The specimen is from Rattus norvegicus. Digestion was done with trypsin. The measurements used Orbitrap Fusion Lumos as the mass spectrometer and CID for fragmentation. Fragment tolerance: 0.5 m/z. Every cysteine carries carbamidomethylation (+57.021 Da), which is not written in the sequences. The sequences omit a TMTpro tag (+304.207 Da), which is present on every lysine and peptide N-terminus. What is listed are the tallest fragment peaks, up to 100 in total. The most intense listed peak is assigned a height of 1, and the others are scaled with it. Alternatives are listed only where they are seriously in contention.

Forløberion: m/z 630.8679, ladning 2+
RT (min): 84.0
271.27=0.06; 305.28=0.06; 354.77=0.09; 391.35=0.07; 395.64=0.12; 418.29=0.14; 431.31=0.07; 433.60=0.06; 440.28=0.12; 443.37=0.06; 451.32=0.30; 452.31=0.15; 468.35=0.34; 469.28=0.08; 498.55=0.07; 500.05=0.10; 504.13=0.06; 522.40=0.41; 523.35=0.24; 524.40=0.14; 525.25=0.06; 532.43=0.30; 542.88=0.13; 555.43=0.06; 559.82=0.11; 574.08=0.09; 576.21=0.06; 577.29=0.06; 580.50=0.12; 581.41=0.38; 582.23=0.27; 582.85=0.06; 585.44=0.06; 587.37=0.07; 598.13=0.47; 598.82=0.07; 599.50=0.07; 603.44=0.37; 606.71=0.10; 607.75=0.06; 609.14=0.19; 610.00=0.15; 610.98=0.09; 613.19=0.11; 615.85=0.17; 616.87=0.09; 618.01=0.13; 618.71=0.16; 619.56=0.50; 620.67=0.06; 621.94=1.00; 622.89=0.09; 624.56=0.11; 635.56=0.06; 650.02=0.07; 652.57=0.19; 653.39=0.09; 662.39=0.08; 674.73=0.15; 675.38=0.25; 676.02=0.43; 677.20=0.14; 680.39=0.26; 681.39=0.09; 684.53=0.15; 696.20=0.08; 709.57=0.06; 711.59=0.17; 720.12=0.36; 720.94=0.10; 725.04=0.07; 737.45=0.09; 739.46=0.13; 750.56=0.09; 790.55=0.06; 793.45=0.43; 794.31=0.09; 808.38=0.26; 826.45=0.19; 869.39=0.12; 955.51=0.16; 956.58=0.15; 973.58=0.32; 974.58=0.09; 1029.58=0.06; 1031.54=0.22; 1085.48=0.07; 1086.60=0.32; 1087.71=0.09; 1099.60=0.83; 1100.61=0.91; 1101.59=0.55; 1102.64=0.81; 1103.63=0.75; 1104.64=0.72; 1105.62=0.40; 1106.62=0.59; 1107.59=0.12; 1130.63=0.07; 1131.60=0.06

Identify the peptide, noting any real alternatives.
YIASSFLR (99%)

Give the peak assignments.
* 271.27 = y2-NH3
* 305.28 = y5++
* 418.29 = y3-NH3
* 440.28 = a1
* 468.35 = b1
* 469.28 = b1 isotope
* 522.40 = y4
* 581.41 = b2
* 621.94 = parent-H2O++
* 652.57 = b3
* 653.39 = b3 isotope
* 662.39 = y6-H2O
* 680.39 = y6
* 681.39 = y6 isotope
* 739.46 = b4
* 793.45 = y7
* 794.31 = y7 isotope
* 826.45 = b5
* 955.51 = b6-H2O
* 973.58 = b6
* 974.58 = b6 isotope
* 1086.60 = b7
* 1087.71 = b7 isotope